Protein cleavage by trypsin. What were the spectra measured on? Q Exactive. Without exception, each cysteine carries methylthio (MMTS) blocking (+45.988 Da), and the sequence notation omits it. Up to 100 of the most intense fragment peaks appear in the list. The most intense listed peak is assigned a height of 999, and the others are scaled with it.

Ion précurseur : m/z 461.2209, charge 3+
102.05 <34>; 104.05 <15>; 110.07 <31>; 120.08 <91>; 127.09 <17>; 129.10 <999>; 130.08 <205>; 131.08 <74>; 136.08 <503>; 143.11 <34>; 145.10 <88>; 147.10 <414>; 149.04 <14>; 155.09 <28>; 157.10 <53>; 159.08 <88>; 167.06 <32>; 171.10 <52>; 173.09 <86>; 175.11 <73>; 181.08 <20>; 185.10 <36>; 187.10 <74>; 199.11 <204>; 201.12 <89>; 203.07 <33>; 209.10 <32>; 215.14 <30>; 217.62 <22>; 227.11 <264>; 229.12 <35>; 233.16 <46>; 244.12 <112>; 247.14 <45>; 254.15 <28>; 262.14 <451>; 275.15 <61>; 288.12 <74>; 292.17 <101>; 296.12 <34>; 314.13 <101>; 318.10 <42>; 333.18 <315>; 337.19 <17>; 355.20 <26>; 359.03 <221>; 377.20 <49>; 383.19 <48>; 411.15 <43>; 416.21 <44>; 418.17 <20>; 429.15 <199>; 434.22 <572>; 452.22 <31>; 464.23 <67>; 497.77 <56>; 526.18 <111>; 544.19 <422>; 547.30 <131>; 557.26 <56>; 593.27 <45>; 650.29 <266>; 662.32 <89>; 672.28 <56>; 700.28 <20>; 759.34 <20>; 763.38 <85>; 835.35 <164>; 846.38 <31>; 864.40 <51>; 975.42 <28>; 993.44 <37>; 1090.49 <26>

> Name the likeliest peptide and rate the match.
YKPESDDLTADK
Reliability: 0.99

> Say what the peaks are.
129.10 y1-H2O; 136.08 immonium Y; 209.10 y4-NH3(2+); 217.62 y4(2+); 262.14 y2; 288.12 TAD internal; 292.17 b2; 333.18 y3; 416.21 y4-H2O; 418.17 b7(2+); 434.22 y4; 544.19 PESDD internal; 835.35 b7; 846.38 y8-H2O; 864.40 y8; 975.42 y9-H2O; 993.44 y9; 1090.49 y10
Probable co-eluting peptide: SAIGEGMTR, 2+, precursor 461.23. Ions: 464.23 y4; 593.27 y5; 650.29 y6; 763.38 y7